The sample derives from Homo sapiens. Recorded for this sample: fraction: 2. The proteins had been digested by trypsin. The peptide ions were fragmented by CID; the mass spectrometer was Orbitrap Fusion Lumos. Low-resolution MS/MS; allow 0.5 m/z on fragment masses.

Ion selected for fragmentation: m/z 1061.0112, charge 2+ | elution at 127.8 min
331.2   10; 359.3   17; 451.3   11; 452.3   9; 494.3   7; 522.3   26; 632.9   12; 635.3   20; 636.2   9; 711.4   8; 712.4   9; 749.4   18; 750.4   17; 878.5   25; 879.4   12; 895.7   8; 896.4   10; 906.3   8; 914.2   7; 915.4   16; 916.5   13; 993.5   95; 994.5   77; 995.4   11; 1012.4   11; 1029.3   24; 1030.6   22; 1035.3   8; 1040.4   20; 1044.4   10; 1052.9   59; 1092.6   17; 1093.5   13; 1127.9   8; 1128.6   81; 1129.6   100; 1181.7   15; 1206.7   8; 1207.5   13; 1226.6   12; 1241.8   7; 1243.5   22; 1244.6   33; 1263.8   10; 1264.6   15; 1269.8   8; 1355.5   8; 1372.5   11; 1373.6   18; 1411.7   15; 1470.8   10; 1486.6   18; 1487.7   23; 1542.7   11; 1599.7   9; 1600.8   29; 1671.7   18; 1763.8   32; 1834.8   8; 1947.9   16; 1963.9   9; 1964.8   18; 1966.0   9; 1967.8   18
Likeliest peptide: [TMT6plex]-EYLNEDVNGFMEYLR [0.99]
Elemental formula: C92[13C]4H142N21[15N]O30S
Cleavages seen: 11 of 14
Protein: Zinc finger CCHC domain-containing protein 9 (ZCCHC9, Q8N567)
Residues: 66-80
Species: Homo sapiens
Observed mass: 2120.008 Da
Order not fixed by the main ion series: M11-E12, Y13-R15
Fragment assignments:
y3: 451.3
y5: 711.4
y7: 915.4
y8: 1029.3
y9: 1128.6
y10: 1243.5
y11: 1372.5
y12: 1486.6
y13: 1599.7
b1: 359.3
b2: 522.3
b3: 635.3
b4: 749.4
b5: 878.5
b6: 993.5
b7: 1092.6
b8: 1206.7
b9: 1263.8
y8-NH3: 1012.4
y10-NH3: 1226.6
y11-NH3: 1355.5
a1: 331.2
a2: 494.3
p-NH3(2+): 1052.9
b3 13C: 636.2
b5 13C: 879.4
b6 13C: 994.5
b7 13C: 1093.5